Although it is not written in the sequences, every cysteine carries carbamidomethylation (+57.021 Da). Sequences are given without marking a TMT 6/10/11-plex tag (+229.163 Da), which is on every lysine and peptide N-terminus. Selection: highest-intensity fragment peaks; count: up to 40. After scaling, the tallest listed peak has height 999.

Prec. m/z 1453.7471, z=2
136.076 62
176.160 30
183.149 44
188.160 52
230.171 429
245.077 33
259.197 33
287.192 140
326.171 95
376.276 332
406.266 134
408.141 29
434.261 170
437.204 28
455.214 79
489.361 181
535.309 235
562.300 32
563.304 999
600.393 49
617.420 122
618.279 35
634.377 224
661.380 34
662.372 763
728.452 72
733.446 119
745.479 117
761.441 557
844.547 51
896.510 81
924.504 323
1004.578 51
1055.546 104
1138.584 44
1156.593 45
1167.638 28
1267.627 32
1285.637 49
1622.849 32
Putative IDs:
#1 GFEVVYMTEPIDEYCVQQLK | 99%
Calculated mass: 2905.4647 Da; Mass error: +5.1 ppm; Backbone bonds with an ion: 16 of 19; Protein's organism: Mus musculus; Measured neutral mass: 2905.480 Da; Stretches of unproven order: P10-E13
Peaks accounted for:
ion	m/z
y1	376.28
y2	489.36
y3	617.42
y4	745.48
y5	844.55
y6	1004.58
y7	1167.64
b1	287.19
b2	434.26
b3	563.30
b4	662.37
b5	761.44
b6	924.50
b7	1055.55
b8	1156.59
b9	1285.64
y3-NH3	600.39
y4-NH3	728.45
b8-H2O	1138.58
b9-H2O	1267.63
a1	259.20
a2	406.27
a3	535.31
a4	634.38
a5	733.45
a6	896.51
int. DE	245.08
int. PID	326.17
int. DEY	408.14
int. EPID	455.21
int. PIDEY	618.28
Y immonium	136.08
tag ion	230.17

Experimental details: The sample was obtained from Mus musculus. Proteomics of mouse muscle with chronic mTORC1 stimulation through muscle-specific Tsc1 deletion, with or without PKB/Akt stimulation, compared with controls. The study tests how mTORC1 drives ubiquitin-proteasome system stimulation and muscle atrophy. Sample details: material: skeletal muscle. enzyme=trypsin. Instrument for these spectra: Q Exactive HF.